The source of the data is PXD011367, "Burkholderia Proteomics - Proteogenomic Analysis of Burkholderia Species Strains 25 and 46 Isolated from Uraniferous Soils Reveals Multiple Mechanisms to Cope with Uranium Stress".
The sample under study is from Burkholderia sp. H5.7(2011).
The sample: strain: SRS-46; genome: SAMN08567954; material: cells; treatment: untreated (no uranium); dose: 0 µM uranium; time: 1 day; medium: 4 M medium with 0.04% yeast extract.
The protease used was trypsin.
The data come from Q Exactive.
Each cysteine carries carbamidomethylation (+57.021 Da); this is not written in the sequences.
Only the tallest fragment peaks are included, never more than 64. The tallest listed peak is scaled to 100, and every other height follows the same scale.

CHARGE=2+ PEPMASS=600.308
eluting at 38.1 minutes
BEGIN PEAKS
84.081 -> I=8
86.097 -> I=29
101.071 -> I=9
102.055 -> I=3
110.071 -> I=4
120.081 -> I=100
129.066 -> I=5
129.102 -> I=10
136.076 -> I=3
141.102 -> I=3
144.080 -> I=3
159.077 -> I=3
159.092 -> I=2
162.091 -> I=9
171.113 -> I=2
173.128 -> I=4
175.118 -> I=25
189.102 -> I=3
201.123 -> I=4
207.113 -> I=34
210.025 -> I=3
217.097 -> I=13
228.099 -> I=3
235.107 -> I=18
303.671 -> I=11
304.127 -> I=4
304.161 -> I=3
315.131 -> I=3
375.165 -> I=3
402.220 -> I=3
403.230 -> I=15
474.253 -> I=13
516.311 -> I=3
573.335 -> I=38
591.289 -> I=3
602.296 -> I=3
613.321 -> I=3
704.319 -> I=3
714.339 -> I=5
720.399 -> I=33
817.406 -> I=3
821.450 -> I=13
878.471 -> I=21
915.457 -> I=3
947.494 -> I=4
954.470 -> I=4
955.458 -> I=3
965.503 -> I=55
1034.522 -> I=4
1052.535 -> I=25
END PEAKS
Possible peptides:
1. FSSGTFGIVER, probability 99%
Elemental formula: C54H82N14O17 | Explained intensity: 80% | Cleavages seen: 10 of 10 | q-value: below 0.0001 | Order taken from the database: none
Interpreted peaks:
m/z 86.097: imm. L/I
m/z 102.055: imm. E
m/z 120.081: imm. F
m/z 159.077: int. GT
m/z 171.113: int. GI
m/z 175.118: y1
m/z 207.113: a2
m/z 217.097: b2-H2O
m/z 235.107: b2
m/z 304.127: b3-H2O
m/z 304.161: y2
m/z 402.220: y7-H2O(2+)
m/z 403.230: y3
m/z 474.253: y9-H2O(2+)
m/z 516.311: y4
m/z 573.335: y5
m/z 720.399: y6
m/z 821.450: y7
m/z 878.471: y8
m/z 947.494: y9-H2O
m/z 965.503: y9
m/z 1034.522: y10-H2O
m/z 1052.535: y10